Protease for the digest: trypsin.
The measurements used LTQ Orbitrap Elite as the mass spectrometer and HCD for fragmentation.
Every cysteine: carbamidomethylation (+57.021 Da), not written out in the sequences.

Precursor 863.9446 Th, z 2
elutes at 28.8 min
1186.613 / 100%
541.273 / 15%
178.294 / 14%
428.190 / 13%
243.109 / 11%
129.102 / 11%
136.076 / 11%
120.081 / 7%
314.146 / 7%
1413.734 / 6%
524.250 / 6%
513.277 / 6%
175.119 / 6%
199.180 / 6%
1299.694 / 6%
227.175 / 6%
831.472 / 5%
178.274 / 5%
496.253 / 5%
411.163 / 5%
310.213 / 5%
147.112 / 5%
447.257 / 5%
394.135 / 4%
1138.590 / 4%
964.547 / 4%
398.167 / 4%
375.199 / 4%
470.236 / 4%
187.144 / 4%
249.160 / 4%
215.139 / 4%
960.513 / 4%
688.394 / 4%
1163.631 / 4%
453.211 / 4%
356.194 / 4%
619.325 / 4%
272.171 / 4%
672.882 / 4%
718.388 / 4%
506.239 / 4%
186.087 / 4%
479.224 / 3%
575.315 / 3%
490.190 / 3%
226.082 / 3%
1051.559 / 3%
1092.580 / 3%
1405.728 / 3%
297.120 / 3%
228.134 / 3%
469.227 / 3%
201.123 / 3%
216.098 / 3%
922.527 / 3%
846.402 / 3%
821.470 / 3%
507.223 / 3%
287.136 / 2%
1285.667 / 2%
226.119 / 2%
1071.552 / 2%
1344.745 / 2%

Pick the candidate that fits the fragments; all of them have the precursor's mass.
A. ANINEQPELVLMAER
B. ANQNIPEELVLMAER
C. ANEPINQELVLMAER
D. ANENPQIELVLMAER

Candidate B.

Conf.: 99%
Assignments:
  175.119 y1 +R
  375.199 y3 +AE
  506.239 y4 +M
  619.325 y5 +L
  718.388 y6 +V
  831.472 y7 +L
  960.513 y8 +E
  1186.613 y10 +PE
  1299.694 y11 +I
  1413.734 y12 +N
  186.087 b2 +AN
  314.146 b3 +Q
  428.190 b4 +N
  541.273 b5 +I
  287.136 y2-17
  1071.552 y9-18
  297.120 b3-17
  411.163 b4-17
  524.250 b5-17
  1405.728 b13-18
  513.277 a5
  228.134 NI internal
  243.109 NQ internal
  356.194 QNI internal
  469.227 IPEE internal
  470.236 NQNI internal